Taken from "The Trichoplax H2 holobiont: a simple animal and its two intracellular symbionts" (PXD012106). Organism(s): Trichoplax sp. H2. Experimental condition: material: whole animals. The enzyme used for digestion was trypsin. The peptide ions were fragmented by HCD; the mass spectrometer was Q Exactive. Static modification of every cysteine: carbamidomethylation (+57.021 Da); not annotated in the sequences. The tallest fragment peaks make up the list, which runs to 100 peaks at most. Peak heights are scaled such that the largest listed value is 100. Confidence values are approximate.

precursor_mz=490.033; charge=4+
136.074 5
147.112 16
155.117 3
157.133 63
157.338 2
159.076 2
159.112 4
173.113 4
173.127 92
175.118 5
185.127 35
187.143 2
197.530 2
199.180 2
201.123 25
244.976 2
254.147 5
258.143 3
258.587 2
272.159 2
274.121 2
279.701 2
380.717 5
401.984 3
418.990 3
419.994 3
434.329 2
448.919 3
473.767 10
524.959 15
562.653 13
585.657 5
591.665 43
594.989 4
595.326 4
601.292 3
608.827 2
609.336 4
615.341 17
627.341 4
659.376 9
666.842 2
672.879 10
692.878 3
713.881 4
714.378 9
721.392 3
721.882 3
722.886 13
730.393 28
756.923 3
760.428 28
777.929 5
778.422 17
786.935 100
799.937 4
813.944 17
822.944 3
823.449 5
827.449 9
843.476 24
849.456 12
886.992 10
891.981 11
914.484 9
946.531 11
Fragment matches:
147.11,y_1
157.13,a_2
159.08,AS internal
173.13,SL-CO internal
185.13,b_2
201.12,SL internal
254.15,y_6(3+)
258.14,y_2-H2O
272.16,b_3
380.72,y_6(2+)
448.92,y_11(3+)
473.77,y_8(2+)
524.96,y_13(3+)
562.65,y_14(3+)
591.67,y_15(3+)
615.34,y_16(3+)
659.38,y_5
672.88,y_11(2+)
721.39,y_12-H2O(2+)
721.88,y_12-NH3(2+)
730.39,y_12(2+)
760.43,y_6
777.93,y_13-H2O(2+)
778.42,y_13-NH3(2+)
786.94,y_13(2+)
843.48,y_14(2+)
886.99,y_15(2+)
946.53,y_8
Proposed sequence: LASLLDRLESVTNRLEK
Match probability: 0.99
Modifications: none
Bonds covered: 10 of 16
Neutral mass: 1956.103 Da
Residues the ladder does not order: R7-E9, S10-V11, N13-E16